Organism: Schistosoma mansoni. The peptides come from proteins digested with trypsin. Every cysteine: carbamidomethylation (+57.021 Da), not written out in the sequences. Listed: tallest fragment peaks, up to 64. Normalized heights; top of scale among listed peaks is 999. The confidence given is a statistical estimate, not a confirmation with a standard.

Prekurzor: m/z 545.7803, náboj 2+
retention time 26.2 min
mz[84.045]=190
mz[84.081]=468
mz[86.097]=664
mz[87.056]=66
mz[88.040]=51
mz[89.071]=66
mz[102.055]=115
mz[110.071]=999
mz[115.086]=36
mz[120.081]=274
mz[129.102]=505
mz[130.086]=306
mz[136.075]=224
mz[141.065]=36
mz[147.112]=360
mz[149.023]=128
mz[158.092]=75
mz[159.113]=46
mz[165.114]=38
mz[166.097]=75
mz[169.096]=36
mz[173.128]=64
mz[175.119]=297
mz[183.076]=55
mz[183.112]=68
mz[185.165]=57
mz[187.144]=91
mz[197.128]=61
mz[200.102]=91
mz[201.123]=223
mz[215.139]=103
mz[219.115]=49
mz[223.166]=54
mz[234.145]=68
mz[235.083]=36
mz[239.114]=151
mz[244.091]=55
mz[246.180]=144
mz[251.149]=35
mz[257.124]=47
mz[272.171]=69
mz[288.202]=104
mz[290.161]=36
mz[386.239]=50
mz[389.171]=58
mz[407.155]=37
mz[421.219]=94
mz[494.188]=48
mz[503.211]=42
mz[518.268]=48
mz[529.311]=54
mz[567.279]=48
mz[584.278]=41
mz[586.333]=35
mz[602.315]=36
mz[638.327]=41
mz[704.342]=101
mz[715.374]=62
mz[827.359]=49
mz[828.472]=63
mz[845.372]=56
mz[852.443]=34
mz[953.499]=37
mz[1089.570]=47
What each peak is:
147.112: y1
246.180: y2
852.443: y7
953.499: y8
239.114: b2
845.372: b7
129.102: y1-H2O
130.086: y1-NH3
421.219: b4-H2O
584.278: b5-H2O
827.359: b7-H2O
173.128: int(LS-CO)
183.112: int(LS-H2O)
187.144: int(TL-CO)
197.128: int(TL-H2O)
201.123: int(LS)
215.139: int(TL)
244.091: int(QD)
407.155: int(YQD)
494.188: int(SYQD)
84.045: imm(Q-NH3)
84.081: imm(K-NH3)
86.097: imm(L/I)
88.040: imm(D)
110.071: imm(H)
136.075: imm(Y)
Leading candidate: HTLSYQDVK
P(correct): 0.99
Other contenders: none in contention
Modified residues: none | Formula: C48H75N13O16 | Explained intensity: 66% | Bonds covered: 4 of 8 | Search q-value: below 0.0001 | Source protein: Succinate dehydrogenase [ubiquinone] flavoprotein subunit, mitochondrial (G4LY63) | Location: 611-619 | Precursor neutral mass: 1089.546 Da | Residues the ladder does not order: L3-D7